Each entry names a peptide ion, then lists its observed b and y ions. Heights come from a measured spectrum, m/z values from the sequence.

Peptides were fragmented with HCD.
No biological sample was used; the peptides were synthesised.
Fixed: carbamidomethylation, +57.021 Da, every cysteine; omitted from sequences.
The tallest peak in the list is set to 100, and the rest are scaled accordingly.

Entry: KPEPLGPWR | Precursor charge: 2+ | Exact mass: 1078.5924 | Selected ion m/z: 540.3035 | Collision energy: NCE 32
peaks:
mass=725.409, height=100 = y6
mass=951.505, height=78 = y8
mass=854.452, height=31 = y7
mass=363.208, height=21 = y6^2
mass=226.155, height=19 = b2
mass=476.256, height=18 = y8^2
mass=515.273, height=16 = y4
mass=355.198, height=15 = b3
mass=175.119, height=9 = y1
mass=628.357, height=7 = y5
mass=458.251, height=5 = y3
mass=622.356, height=2 = b6
mass=905.488, height=2 = b8

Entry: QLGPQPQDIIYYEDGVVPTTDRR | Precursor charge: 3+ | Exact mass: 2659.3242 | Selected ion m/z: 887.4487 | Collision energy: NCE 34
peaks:
mass=1069.032, height=100 = y18^2
mass=500.780, height=35 = y9^2
mass=1210.098, height=34 = y21^2
mass=331.220, height=33 = y2
mass=1000.553, height=23 = y9
mass=898.963, height=23 = y15^2
mass=175.119, height=21 = y1
mass=956.476, height=16 = y16^2
mass=396.224, height=16 = b4
mass=842.420, height=15 = y14^2
mass=1181.587, height=14 = y20^2
mass=166.114, height=14 = y2^2
mass=373.201, height=13 = y6^2
mass=785.878, height=10 = y13^2
mass=745.395, height=9 = y6
mass=242.150, height=9 = b2
mass=1020.505, height=9 = y17^2
mass=844.464, height=5 = y7
mass=299.171, height=5 = b3
mass=704.347, height=5 = y12^2
mass=422.735, height=4 = y7^2
mass=558.294, height=4 = y10^2
mass=1133.061, height=4 = y19^2
mass=1570.750, height=2 = y13
mass=1115.580, height=2 = y10
mass=1407.686, height=1 = y12
mass=977.505, height=1 = b9

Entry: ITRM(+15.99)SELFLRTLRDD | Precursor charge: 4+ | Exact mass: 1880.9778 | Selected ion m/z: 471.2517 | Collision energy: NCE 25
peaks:
mass=590.305, height=100 = y14^3
mass=574.825, height=20 = y9^2
mass=556.623, height=16 = y13^3
mass=518.276, height=13 = b4
mass=367.679, height=3 = b6^2
mass=639.346, height=3 = y10^2
mass=215.139, height=2 = b2
mass=444.749, height=2 = y7^2
mass=682.862, height=2 = y11^2
mass=734.350, height=2 = b6

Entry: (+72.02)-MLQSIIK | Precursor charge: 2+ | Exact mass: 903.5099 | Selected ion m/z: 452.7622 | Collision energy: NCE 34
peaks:
mass=701.456, height=100 = y6
mass=460.313, height=73 = y4
mass=588.372, height=64 = y5
mass=147.113, height=54 = y1
mass=260.197, height=53 = y2
mass=204.069, height=29 = b1
mass=373.281, height=18 = y3
mass=317.153, height=18 = b2
mass=532.244, height=6 = b4
mass=351.231, height=3 = y6^2

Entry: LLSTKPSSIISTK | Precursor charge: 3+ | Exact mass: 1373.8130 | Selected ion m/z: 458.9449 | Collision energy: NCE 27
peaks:
mass=574.830, height=100 = y11^2
mass=832.477, height=36 = y8
mass=631.372, height=31 = y12^2
mass=227.175, height=18 = b2
mass=480.790, height=16 = y9^2
mass=335.193, height=7 = y3
mass=448.277, height=5 = y4
mass=531.314, height=4 = y10^2
mass=147.113, height=3 = y1
mass=248.160, height=3 = y2
mass=416.742, height=3 = y8^2
mass=814.467, height=3 = b8
mass=735.425, height=2 = y7
mass=960.572, height=2 = y9
mass=648.393, height=1 = y6

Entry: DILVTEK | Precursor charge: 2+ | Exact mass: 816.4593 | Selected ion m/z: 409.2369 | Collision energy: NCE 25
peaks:
mass=589.356, height=100 = y5
mass=229.118, height=46 = b2
mass=476.271, height=29 = y4
mass=377.203, height=25 = y3
mass=342.202, height=8 = b3
mass=147.113, height=7 = y1
mass=276.155, height=6 = y2
mass=295.181, height=5 = y5^2
mass=351.723, height=2 = y6^2

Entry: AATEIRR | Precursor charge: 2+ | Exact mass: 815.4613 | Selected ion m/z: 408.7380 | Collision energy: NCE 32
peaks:
mass=175.119, height=100 = y1
mass=373.219, height=23 = y6^2
mass=143.081, height=22 = b2
mass=337.701, height=19 = y5^2
mass=373.172, height=12 = b4
mass=674.394, height=12 = y5
mass=642.357, height=10 = b6
mass=331.220, height=8 = y2
mass=573.347, height=7 = y4
mass=244.129, height=6 = b3
mass=444.304, height=6 = y3
mass=745.432, height=3 = y6

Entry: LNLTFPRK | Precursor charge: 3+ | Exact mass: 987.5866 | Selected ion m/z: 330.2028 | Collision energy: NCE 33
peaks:
mass=400.267, height=100 = y3
mass=648.383, height=88 = y5
mass=547.335, height=64 = y4
mass=228.134, height=24 = b2
mass=147.113, height=14 = y1
mass=274.171, height=9 = y4^2
mass=303.214, height=8 = y2
mass=200.637, height=6 = y3^2
mass=324.695, height=4 = y5^2
mass=341.218, height=4 = b3
mass=761.467, height=4 = y6

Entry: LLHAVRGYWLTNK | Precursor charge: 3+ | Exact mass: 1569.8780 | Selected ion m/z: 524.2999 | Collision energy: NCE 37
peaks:
mass=147.113, height=100 = y1
mass=604.333, height=82 = y10^2
mass=261.156, height=79 = y2
mass=672.862, height=79 = y11^2
mass=362.203, height=54 = y3
mass=364.234, height=46 = b3
mass=548.806, height=27 = b9^2
mass=1096.605, height=26 = b9
mass=568.814, height=22 = y9^2
mass=475.287, height=20 = y4
mass=227.175, height=18 = b2
mass=605.348, height=17 = b10^2
mass=910.526, height=17 = b8
mass=1207.658, height=13 = y10
mass=729.404, height=11 = y12^2
mass=455.767, height=10 = b8^2
mass=661.367, height=10 = y5
mass=1136.621, height=9 = y9
mass=435.271, height=7 = b4
mass=374.235, height=4 = b7^2
mass=824.430, height=4 = y6
mass=1209.689, height=4 = b10

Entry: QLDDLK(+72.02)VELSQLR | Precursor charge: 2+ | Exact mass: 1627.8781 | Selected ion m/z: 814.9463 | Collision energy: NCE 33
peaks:
mass=844.489, height=100 = y7
mass=1044.605, height=74 = y8
mass=745.420, height=73 = y6
mass=1387.743, height=52 = y11
mass=616.378, height=30 = y5
mass=1157.689, height=26 = y9
mass=503.294, height=25 = y4
mass=1272.716, height=22 = y10
mass=175.119, height=14 = y1
mass=242.150, height=9 = b2
mass=472.204, height=9 = b4
mass=357.177, height=8 = b3
mass=416.262, height=7 = y3
mass=288.203, height=6 = y2
mass=585.288, height=5 = b5
mass=1500.827, height=5 = y12
mass=785.404, height=3 = b6
mass=522.806, height=1 = y8^2
mass=884.472, height=1 = b7
mass=1013.515, height=1 = b8
mass=1126.599, height=1 = b9

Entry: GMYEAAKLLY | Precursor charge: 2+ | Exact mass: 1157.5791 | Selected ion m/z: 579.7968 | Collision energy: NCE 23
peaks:
mass=977.512, height=100 = b9
mass=182.081, height=88 = y1
mass=864.428, height=72 = b8
mass=485.766, height=69 = y8^2
mass=678.419, height=57 = y6
mass=807.461, height=48 = y7
mass=970.524, height=42 = y8
mass=607.381, height=32 = y5
mass=295.165, height=20 = y2
mass=352.133, height=20 = b3
mass=189.069, height=16 = b2
mass=536.344, height=14 = y4
mass=623.249, height=14 = b6
mass=481.175, height=13 = b4
mass=751.344, height=13 = b7
mass=489.260, height=12 = b9^2
mass=552.212, height=9 = b5
mass=432.718, height=8 = b8^2
mass=408.249, height=3 = y3
mass=551.286, height=3 = y9^2
mass=376.176, height=2 = b7^2